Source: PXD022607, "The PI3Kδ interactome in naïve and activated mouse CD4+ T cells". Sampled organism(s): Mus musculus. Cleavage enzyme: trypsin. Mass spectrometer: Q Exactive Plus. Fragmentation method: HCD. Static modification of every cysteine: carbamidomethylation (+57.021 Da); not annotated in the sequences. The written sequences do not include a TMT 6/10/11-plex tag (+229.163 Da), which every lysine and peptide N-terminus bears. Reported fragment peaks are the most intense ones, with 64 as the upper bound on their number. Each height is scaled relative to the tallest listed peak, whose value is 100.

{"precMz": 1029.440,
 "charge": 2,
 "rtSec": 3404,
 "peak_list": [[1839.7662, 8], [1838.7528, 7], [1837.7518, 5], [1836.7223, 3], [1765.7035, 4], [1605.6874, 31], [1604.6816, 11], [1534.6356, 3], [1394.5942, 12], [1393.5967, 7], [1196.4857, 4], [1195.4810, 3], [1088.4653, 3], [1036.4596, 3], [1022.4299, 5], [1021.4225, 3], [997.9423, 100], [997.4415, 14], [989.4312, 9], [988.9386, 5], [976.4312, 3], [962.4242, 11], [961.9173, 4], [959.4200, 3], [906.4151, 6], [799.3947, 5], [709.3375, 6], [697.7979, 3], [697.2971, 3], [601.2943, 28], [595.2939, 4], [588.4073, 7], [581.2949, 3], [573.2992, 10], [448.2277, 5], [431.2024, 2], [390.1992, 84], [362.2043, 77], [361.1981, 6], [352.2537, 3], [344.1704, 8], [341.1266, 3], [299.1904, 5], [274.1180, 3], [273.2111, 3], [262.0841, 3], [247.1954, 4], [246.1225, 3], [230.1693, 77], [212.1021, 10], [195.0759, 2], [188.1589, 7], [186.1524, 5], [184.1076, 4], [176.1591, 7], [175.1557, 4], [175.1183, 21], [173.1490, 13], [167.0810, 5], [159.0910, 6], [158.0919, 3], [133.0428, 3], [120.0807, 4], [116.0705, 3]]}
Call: CPNPTCENM[Oxidation]NFSWR
Confidence in the match: 0.99
Modifications: oxidation on M9 | Explained intensity: 57% | Bonds covered: 10 of 13 | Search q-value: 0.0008 | Observed mass: 2056.865 Da
Marked peaks:
  390.1992 b1
  230.1693 cleaved tag
  362.2043 a1
  601.2943 b3
  175.1183 y1
  997.4415 precursor-CH4SO++
  1394.5942 y11-CH4SO M+1
  1604.6816 y13-CH4SO
  573.2992 a3
  344.1704 y2-NH3
  1393.5967 y11-CH4SO
  906.4151 y7-CH4SO
  709.3375 y5
  361.1981 y2
  159.0910 immonium W
  448.2277 y3
  799.3947 b5
  595.2939 y4
  120.0807 immonium F
  158.0919 y1-NH3
  1088.4653 b7
  133.0428 immonium C(cam)
  959.4200 b6
  431.2024 y3-NH3